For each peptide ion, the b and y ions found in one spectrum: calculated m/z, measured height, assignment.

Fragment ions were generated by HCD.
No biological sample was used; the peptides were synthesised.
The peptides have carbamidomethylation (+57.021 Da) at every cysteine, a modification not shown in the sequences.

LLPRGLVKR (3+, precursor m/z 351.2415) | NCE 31
175.119=13[y(1)]  227.175=2[b(2)]  303.214=1[y(2)]  364.748=2[y(6)^2]  402.282=1[y(3)]  413.275=100[y(7)^2]
469.817=16[y(8)^2]  572.388=5[y(5)]

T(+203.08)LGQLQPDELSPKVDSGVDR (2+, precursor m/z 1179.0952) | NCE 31
175.119=17[y(1)]  533.268=29[y(5)]  648.295=17[y(6)]  747.363=7[y(7)]  757.378=16[y(14)^2]  821.408=17[y(15)^2]
877.950=16[y(16)^2]  970.490=24[y(18)^2]  972.511=27[y(9)]  1059.543=26[y(10)]  1172.627=7[y(11)]  1301.670=5[y(12)]
1513.749=100[y(14)]

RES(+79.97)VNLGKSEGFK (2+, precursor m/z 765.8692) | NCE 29
147.113=51[y(1)]  286.151=66[b(2)]  294.181=45[y(2)]  351.203=100[y(3)]  480.245=36[y(4)]  567.277=95[y(5)]
619.282=28[b(11)^2]  666.261=28[b(5)]  692.816=67[b(12)^2]  752.394=83[y(7)]  779.345=59[b(6)]  836.366=34[b(7)]
865.478=40[y(8)]  964.461=58[b(8)]  979.521=67[y(9)]  1078.589=54[y(10)]  1180.536=42[b(10)]

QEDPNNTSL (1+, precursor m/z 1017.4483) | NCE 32
219.134=9[y(2)]  258.108=18[b(2)]  373.135=38[b(3)]  434.225=9[y(4)]  470.188=8[b(4)]  584.231=15[b(5)]
645.320=100[y(6)]  698.274=13[b(6)]  760.347=12[y(7)]  799.322=16[b(7)]  886.354=9[b(8)]

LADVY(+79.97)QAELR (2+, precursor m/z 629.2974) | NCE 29
175.119=11[y(1)]  185.128=25[b(2)]  288.203=18[y(2)]  300.155=43[b(3)]  399.224=7[b(4)]  417.246=13[y(3)]
430.189=1[y(6)^2]  479.723=17[y(7)^2]  488.283=21[y(4)]  537.237=25[y(8)^2]  572.755=16[y(9)^2]  616.341=31[y(5)]
642.253=3[b(5)]  770.312=1[b(6)]  841.349=3[b(7)]  859.371=100[y(6)]  958.439=34[y(7)]  970.392=2[b(8)]
1073.466=75[y(8)]  1083.476=2[b(9)]  1144.503=22[y(9)]

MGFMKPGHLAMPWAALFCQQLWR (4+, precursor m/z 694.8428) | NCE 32
175.119=33[y(1)]  189.069=5[b(2)]  336.138=24[b(3)]  361.198=37[y(2)]  445.719=10[y(6)^2]  467.178=7[b(4)]
474.282=23[y(3)]  500.249=3[b(9)^2]  519.253=13[y(7)^2]  535.767=17[b(10)^2]  595.273=5[b(5)]  601.288=24[b(11)^2]
602.341=28[y(4)]  611.313=4[y(9)^2]  649.814=9[b(12)^2]  730.399=78[y(5)]  742.854=23[b(13)^2]  778.372=61[b(14)^2]
813.891=81[b(15)^2]  870.433=22[b(16)^2]  882.441=3[y(22)^3]  886.406=3[b(8)]  890.430=100[y(6)]  943.967=5[b(17)^2]
999.490=3[b(9)]  1037.499=61[y(7)]  1070.527=11[b(10)]  1150.583=13[y(8)]  1201.568=28[b(11)]  1221.620=7[y(9)]
1292.657=3[y(10)]

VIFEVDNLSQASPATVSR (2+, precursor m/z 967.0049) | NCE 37
175.119=24[y(1)]  213.160=42[b(2)]  262.151=21[y(2)]  360.228=20[b(3)]  361.219=13[y(3)]  462.267=9[y(4)]
489.271=17[b(4)]  630.357=62[y(6)]  703.366=3[b(6)]  717.389=37[y(7)]  788.426=38[y(8)]  916.485=25[y(9)]
1003.517=100[y(10)]  1116.601=23[y(11)]  1230.644=30[y(12)]  1345.671=36[y(13)]  1444.739=13[y(14)]  1573.782=4[y(15)]
1720.850=10[y(16)]

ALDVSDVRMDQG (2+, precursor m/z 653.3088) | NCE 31
185.128=43[b(2)]  204.098=4[y(2)]  300.155=100[b(3)]  399.224=7[b(4)]  450.165=1[y(4)]  486.256=3[b(5)]
601.283=1[b(6)]  606.266=15[y(5)]  705.335=47[y(6)]  820.362=23[y(7)]  856.452=5[b(8)]  907.394=99[y(8)]
987.493=2[b(9)]  1006.462=29[y(9)]  1102.520=6[b(10)]  1121.489=68[y(10)]

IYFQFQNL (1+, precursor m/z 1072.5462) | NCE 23
277.155=24[b(2)]  374.203=27[y(3)]  424.223=13[b(3)]  521.272=52[y(4)]  552.282=54[b(4)]  649.330=40[y(5)]
699.350=94[b(5)]  796.399=73[y(6)]  827.409=100[b(6)]  941.452=65[b(7)]  959.462=8[y(7)]

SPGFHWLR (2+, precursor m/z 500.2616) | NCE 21
175.119=19[y(1)]  185.092=17[b(2)]  242.114=14[b(3)]  288.203=10[y(2)]  306.174=9[y(4)^2]  379.708=8[y(5)^2]
389.182=15[b(4)]  408.219=100[y(6)^2]  456.746=66[y(7)^2]  474.282=26[y(3)]  526.241=16[b(5)]  611.341=49[y(4)]
758.410=14[y(5)]  815.431=39[y(6)]  825.404=13[b(7)]